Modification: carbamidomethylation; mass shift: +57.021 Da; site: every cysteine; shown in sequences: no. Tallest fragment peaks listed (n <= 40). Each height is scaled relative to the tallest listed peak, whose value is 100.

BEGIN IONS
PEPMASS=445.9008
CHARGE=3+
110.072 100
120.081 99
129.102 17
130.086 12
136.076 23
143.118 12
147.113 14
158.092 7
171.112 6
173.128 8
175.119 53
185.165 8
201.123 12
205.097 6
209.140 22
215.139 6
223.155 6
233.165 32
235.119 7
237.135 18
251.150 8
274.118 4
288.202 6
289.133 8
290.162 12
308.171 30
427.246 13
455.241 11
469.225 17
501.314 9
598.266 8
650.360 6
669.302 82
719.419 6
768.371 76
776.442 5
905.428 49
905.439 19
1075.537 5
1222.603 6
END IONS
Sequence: IFGLHVAEYMR
P(correct): 0.99
Competing matches: none
Modifications: none
Elemental formula: C62H94N16O15S
Monoisotopic mass: 1334.6805 Da
Precursor mass error: +0.0 ppm
Intensity explained: 80%
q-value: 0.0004
Specificity: one end was not made by the enzyme
Order not fixed by the main ion series: G3-L4, Y9-M10
Labelled peaks:
175.119 y1
469.225 y3
598.266 y4
669.302 y5
768.371 y6
905.428 y7
1075.537 y9
1222.603 y10
158.092 y1-17
289.133 y2-17
233.165 a2
143.118 internal GL-28
171.112 internal GL
205.097 internal FG
209.140 internal HV-28
223.155 internal LH-28
237.135 internal HV
251.150 internal LH
308.171 internal GLH
455.241 internal FGLH
110.072 immonium H
120.081 immonium F
136.076 immonium Y

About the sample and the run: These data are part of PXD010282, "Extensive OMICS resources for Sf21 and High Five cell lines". Organisms in this study: Spodoptera frugiperda and Trichoplusia ni. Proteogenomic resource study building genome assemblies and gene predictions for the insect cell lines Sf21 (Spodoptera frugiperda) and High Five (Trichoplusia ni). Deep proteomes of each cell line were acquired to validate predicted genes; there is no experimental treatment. Experimental condition: strain: Sf21; material: cells; extract: tryptic peptides, high pH reversed-phase prefractionated; method: MaxQuant Andromeda peak list, HCD FTMS. The protease used was trypsin. Charge deconvolution was applied to those fragments whose charge was readable.